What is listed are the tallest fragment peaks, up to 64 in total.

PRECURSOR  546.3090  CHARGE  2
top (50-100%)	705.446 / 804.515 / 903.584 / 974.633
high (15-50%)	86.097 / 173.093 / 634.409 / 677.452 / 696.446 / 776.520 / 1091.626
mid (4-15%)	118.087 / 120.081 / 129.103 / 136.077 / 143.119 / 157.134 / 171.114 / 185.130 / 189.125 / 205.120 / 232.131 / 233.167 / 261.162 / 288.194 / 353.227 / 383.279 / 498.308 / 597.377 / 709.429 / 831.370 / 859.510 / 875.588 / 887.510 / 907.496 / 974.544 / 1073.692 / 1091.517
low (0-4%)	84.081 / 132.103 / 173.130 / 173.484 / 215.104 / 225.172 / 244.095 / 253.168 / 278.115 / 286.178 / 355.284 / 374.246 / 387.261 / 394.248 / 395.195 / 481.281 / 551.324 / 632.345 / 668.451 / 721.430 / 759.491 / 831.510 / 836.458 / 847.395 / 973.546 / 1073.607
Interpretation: ALADGLKFASV [90%]
Modifications: none | Calculated mass: 1090.6023 Da | Explained intensity: 20% | Bond coverage: 6 of 10 | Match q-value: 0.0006 | Taxon: Homo sapiens | Observed mass: 1090.603 Da | Order taken from the database: A1-L2, G5-L6, K7-A9
Identified fragments: 1091.626 precursor | 86.097 Imm-L/I | 907.496 y9 | 974.544 b10 | 157.134 a2 | 859.510 a9 | 118.087 y1 | 185.130 b2 | 120.081 Imm-F | 205.120 y2 | 887.510 b9 | 84.081 Imm-K-17 | 836.458 y8 | 551.324 y5 | 721.430 y7
Likely interfering peptide: RLLPPGAVVAV (2+, m/z 546.35): 189.125 y2 | 288.194 y3 | 383.279 b3 | 387.261 y4 | 634.409 b6 | 705.446 b7 | 709.429 y8 | 804.515 b8 | 903.584 b9

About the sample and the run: The sample material stems from Homo sapiens. The sample: run type: fraction series; strain: SK-N-MC expressing HLA-A*02:01; material: cells; health: Ewing sarcoma; treatment: untreated; extract: HLA class I peptides (bb7.2 immunoprecipitation); fraction: 4. No protease was added before measurement. Instrument | Orbitrap Fusion.